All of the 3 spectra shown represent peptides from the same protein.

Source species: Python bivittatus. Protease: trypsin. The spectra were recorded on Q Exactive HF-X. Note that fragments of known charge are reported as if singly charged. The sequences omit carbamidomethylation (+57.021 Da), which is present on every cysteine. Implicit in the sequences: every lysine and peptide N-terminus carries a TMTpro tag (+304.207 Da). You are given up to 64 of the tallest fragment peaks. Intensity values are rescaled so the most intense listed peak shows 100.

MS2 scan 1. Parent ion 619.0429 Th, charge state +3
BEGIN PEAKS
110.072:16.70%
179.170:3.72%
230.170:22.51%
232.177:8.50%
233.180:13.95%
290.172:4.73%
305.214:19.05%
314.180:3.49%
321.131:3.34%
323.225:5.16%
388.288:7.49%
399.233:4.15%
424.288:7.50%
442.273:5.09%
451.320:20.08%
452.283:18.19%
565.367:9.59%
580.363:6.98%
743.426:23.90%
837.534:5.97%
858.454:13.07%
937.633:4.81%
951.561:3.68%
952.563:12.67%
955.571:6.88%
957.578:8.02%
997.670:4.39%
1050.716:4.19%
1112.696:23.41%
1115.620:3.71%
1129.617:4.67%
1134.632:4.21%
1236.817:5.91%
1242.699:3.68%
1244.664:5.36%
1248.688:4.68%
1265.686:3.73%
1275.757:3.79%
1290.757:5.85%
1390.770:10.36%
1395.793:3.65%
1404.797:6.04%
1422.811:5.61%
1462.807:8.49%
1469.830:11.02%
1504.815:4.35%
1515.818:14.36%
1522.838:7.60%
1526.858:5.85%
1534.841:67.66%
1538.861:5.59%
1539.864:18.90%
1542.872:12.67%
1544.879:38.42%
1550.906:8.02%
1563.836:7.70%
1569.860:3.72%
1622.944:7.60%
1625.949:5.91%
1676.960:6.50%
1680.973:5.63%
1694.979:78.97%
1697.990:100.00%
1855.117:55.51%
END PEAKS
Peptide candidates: {"FLKDYEK": "secure, 99%"}
Ions assigned:
* 1855.12 = parent
* 743.43 = y3
* 1112.70 = b4
* 451.32 = y1
* 305.21 = cleaved tag
* 452.28 = b1
* 858.45 = y4
* 565.37 = b2
* 424.29 = a1
* 580.36 = y2
* 1404.80 = b6
* 1290.76 = y5
* 997.67 = b3
* 1275.76 = b5

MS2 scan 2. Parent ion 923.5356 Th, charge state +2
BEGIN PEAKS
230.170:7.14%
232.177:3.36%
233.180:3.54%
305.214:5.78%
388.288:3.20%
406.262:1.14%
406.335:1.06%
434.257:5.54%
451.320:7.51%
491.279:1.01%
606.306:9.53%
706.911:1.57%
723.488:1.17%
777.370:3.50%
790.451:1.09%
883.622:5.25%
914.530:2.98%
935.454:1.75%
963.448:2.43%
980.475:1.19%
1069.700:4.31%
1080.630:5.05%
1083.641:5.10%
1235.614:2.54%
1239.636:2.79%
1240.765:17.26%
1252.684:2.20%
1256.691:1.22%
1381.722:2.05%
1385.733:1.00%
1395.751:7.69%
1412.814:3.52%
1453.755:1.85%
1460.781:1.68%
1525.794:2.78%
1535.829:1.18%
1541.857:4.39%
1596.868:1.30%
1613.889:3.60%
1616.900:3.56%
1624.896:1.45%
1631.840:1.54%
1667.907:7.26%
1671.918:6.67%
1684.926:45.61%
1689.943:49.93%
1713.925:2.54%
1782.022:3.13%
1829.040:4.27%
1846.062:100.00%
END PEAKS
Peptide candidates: {"EGDGNWKK": "secure, 99%"}
Ions assigned:
* 1846.06 = parent
* 1240.77 = y5
* 606.31 = b3
* 1395.75 = b7
* 451.32 = y1
* 305.21 = cleaved tag
* 434.26 = b1
* 883.62 = y2
* 1069.70 = y3
* 1412.81 = y7
* 777.37 = b5
* 914.53 = parent-H2O++
* 963.45 = b6
* 935.45 = a6
* 706.91 = y7++
* 406.26 = a1
* 491.28 = b2

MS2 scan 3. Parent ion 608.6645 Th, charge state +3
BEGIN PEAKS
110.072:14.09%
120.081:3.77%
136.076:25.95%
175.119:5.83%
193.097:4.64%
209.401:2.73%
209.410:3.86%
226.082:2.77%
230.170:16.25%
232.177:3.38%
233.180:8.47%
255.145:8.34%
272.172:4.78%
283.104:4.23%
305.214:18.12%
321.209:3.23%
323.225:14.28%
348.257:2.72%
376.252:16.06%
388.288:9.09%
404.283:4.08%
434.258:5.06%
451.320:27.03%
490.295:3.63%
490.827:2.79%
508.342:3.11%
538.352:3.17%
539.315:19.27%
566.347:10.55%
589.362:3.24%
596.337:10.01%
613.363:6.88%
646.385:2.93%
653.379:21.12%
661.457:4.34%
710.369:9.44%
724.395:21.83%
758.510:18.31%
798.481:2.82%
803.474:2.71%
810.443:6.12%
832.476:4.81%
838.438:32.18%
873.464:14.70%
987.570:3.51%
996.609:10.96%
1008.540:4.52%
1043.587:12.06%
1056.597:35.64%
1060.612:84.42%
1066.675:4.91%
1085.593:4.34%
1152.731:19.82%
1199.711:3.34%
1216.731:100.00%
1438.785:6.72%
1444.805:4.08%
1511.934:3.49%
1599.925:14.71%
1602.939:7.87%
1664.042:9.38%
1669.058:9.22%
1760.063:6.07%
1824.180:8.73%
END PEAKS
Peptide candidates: {"AYGQNIGYSDK": "secure, 99%"}
Ions assigned:
* 838.44 = b5
* 451.32 = y1
* 136.08 = immonium Y
* 724.40 = b4
* 653.38 = y3
* 539.32 = b2
* 305.21 = cleaved tag
* 376.25 = b1
* 873.46 = y5
* 566.35 = y2
* 596.34 = b3
* 810.44 = a5
* 1008.54 = b7
* 348.26 = a1

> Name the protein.
Sodium/potassium-transporting ATPase subunit beta (ATP1B1, A0A9F3W1V6).

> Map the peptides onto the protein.
EGDGNWKK (8-15), FLKDYEK (109-115), AYGQNIGYSDK (278-288).

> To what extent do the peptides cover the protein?
The coverage comes to 26 of 304 residues, or 9%.